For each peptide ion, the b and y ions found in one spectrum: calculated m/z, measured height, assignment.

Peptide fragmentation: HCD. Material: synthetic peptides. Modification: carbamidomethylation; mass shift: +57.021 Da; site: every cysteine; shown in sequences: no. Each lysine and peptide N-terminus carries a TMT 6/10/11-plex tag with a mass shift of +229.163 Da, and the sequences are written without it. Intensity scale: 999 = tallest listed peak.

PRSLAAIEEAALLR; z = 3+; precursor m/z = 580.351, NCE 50
175.119	999	y1
242.166	300	b2^2
272.184	80	y5^2
285.682	210	b3^2
288.203	150	y2
327.223	10	b1
342.224	160	b4^2
377.742	290	b5^2
401.287	110	y3
413.261	350	b6^2
469.803	210	b7^2
472.324	160	y4
483.324	70	b2
534.324	380	b8^2
543.361	320	y5
570.356	80	b3
585.348	40	y11^2
598.845	200	b9^2
634.364	30	b10^2
672.404	190	y6
683.440	150	b4
754.477	350	b5
801.446	180	y7
825.514	370	b6
914.531	60	y8
938.598	90	b7
985.568	40	y9
1056.605	40	y10
1067.641	100	b8
1169.689	40	y11
1196.684	50	b9
1256.721	20	y12
1267.721	20	b10

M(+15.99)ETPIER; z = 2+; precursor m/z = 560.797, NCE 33
175.119	999	y1
514.298	143	y4
607.296	143	b3
615.346	285	y5
946.475	143	b6

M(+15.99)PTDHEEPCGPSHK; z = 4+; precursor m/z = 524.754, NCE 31
257.171	290	y2^2
300.687	30	y3^2
337.846	20	y7^3
349.213	120	y4^2
376.276	370	y1
377.206	60	b1
377.724	120	y5^2
414.200	180	b5^2
457.739	70	y6^2
469.561	310	y10^3
478.721	190	b6^2
506.266	999	y7^2
507.903	40	y11^3
513.335	320	y2
543.242	410	b7^2
570.787	210	y8^2
573.937	90	y13^3
575.306	20	b3
591.769	40	b8^2
600.367	200	y3
635.308	370	y9^2
671.784	50	b9^2
690.333	270	b4
697.419	90	y4
700.295	220	b10^2
703.838	70	y10^2
754.441	120	y5
761.351	80	y11^2
792.337	80	b12^2
827.392	30	b5
860.402	30	y13^2
914.472	20	y6
1011.524	30	y7
1085.477	70	b7

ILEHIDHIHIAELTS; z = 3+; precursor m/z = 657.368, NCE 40
106.050	60	y1
207.098	180	y2
343.254	160	b1
361.724	200	b4^2
418.266	30	b5^2
456.338	110	b2
475.779	220	b6^2
544.309	999	b7^2
585.381	400	b3
600.851	420	b8^2
669.380	490	b9^2
722.440	190	b4
725.922	60	b10^2
761.441	70	b11^2
825.962	50	b12^2
835.524	90	b5
950.551	240	b6
1087.610	110	b7
1200.694	60	b8

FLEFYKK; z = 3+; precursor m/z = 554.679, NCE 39
367.270	130	y2^2
376.276	639	y1
377.239	919	b1
448.802	220	y3^2
490.323	380	b2
522.336	809	y4^2
586.858	589	y5^2
619.365	579	b3
643.400	999	y6^2
733.534	120	y2
766.434	290	b4
896.597	90	y3
929.497	130	b5
1043.665	70	y4
1172.708	60	y5

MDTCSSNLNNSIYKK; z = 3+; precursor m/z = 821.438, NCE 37
361.211	320	b1
367.270	80	y2^2
376.276	849	y1
448.802	270	y3^2
476.238	999	b2
505.344	190	y4^2
548.860	260	y5^2
577.285	280	b3
605.882	230	y6^2
662.903	220	y7^2
719.445	150	y8^2
733.534	350	y2
737.316	350	b4
776.467	90	y9^2
819.983	80	y10^2
824.348	330	b5
863.499	130	y11^2
896.597	679	y3
911.380	300	b6
943.514	80	y12^2
994.038	200	y13^2
1009.681	220	y4
1025.423	709	b7
1044.019	150	b14^2
1051.551	120	y14^2
1096.713	240	y5
1138.507	230	b8
1210.756	200	y6
1252.550	160	b9
1324.799	200	y7
1366.593	110	b10
1437.883	30	y8
1453.625	70	b11
1551.926	20	y9
1566.709	50	b12
1638.958	20	y10
1725.990	20	y11
1729.772	50	b13

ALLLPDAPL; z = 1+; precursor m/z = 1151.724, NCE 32
229.155	80	y2
300.192	20	y3
301.207	130	b1
414.291	390	b2
512.271	50	y5
527.375	999	b3
625.356	20	y6
640.460	889	b4
852.539	310	b6
923.576	140	b7

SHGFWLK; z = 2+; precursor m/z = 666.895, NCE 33
317.202	609	b1
376.276	999	y1
454.261	390	b2
489.360	509	y2
508.798	260	y6^2
511.283	320	b3
675.439	609	y3
822.508	280	y4
844.430	330	b5
879.529	629	y5
957.514	220	b6
1016.588	260	y6

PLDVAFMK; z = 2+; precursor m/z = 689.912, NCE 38
327.223	30	b1
376.276	340	y1
440.307	170	b2
507.316	220	y2
555.334	999	b3
654.402	450	b4
725.440	490	b5
824.490	300	y5
872.508	140	b6
939.517	100	y6
1003.548	50	b7
1052.601	30	y7

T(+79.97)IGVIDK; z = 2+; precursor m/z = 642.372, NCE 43
376.276	999	y1
411.184	110	b1
491.303	310	y2
581.290	20	b3
604.387	270	y3
703.455	50	y4
760.477	180	y5
873.561	90	y6